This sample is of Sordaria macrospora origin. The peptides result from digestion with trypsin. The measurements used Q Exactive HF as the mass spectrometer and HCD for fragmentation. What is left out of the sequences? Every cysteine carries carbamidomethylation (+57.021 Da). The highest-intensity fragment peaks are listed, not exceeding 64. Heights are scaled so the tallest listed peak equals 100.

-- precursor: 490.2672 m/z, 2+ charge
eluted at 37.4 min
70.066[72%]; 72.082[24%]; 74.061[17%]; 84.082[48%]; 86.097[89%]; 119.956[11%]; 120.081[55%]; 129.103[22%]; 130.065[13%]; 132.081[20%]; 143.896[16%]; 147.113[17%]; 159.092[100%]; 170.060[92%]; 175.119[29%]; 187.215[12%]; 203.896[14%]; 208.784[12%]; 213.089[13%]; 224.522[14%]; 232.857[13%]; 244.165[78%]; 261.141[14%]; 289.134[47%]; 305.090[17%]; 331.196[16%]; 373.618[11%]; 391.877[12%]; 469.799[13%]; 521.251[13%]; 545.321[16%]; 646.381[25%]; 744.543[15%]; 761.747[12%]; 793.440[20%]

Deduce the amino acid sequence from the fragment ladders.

Charge 2+ and m/z 490.2672 put the neutral mass of the precursor at 978.520 Da.

From the C-terminus, the y series, with water plus one proton (19.018) as its origin:
y1 147.113: +128.095 = K
y2 244.165: +97.052 = P
y3 331.196: +87.031 = S
y5 545.321: +214.125 = perhaps L/I + T (order unknown)
y6 646.381: +101.060 = T
y7 793.440: +147.059 = F
Last y ion to whole peptide (MH+): 186.09 = W

Sequence with mass gaps: WFT[214.125 Da]SPK.

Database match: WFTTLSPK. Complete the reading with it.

214.125 = TL (calculated 214.132)
Whole peptide: calculated 978.517 Da, measured 978.520.

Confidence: almost certain, 99%
Ion assignments:
  70.066 immonium P
  74.061 immonium T
  84.082 immonium K-NH3
  86.097 immonium L/I
  120.081 immonium F
  129.103 y1-H2O
  147.113 y1
  159.092 immonium W
  244.165 y2
  331.196 y3
  545.321 y5
  646.381 y6
  793.440 y7